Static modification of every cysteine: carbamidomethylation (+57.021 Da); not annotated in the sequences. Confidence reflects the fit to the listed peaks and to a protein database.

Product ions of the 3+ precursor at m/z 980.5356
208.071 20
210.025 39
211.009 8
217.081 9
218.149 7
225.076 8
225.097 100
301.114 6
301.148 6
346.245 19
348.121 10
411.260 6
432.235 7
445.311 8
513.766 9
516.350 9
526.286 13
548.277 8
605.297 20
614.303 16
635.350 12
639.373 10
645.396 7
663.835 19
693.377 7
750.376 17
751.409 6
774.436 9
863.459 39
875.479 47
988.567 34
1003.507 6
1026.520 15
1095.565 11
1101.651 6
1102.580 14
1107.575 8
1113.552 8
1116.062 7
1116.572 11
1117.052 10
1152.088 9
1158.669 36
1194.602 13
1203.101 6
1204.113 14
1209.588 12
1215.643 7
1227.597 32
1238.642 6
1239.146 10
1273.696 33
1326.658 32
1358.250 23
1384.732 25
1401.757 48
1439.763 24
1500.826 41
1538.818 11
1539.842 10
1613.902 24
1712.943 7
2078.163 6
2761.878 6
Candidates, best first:
* SHPTLVDIYSNVLVQDGLITEEAVKAK (0.90)
Elemental formula: C131H215N33O43 | Calculated monoisotopic mass: 2938.5652 Da | Explained intensity: 76% | Backbone bonds with an ion: 21 of 26 | Residues whose order the peaks leave open: S1-H2, P3-V6, A26-K27
Peak labels: y2 218.149, y3 346.245, y4 445.311, y5 516.350, y6 645.396, y7 774.436, y8 875.479, y9 988.567, y10 1101.651, y11 1158.669, y12 1273.696, y13 1401.757, y14 1500.826, y15 1613.902, y25++ 1358.250, b2 225.097, b6 635.350, b7 750.376, b8 863.459, b8++ 432.235, b9 1026.520, b9++ 513.766, b10 1113.552, b11 1227.597, b11++ 614.303, b12 1326.658, b12++ 663.835, b13 1439.763, b14 1538.818, y13-NH3 1384.732, b10-H2O++ 548.277, b11-H2O 1209.588, b11-H2O++ 605.297, b22-NH3++ 1204.113, int. QDG 301.114, int. SNV 301.148, int. PTLV 411.260, int. PTLVD 526.286, int. PTLVDI 639.373

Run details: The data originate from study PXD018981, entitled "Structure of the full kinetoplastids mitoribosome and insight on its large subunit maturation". The study's record names Leishmania tarentolae and Trypanosoma cruzi cruzi. Proteolytic enzyme: trypsin. Source instrument: Q Exactive.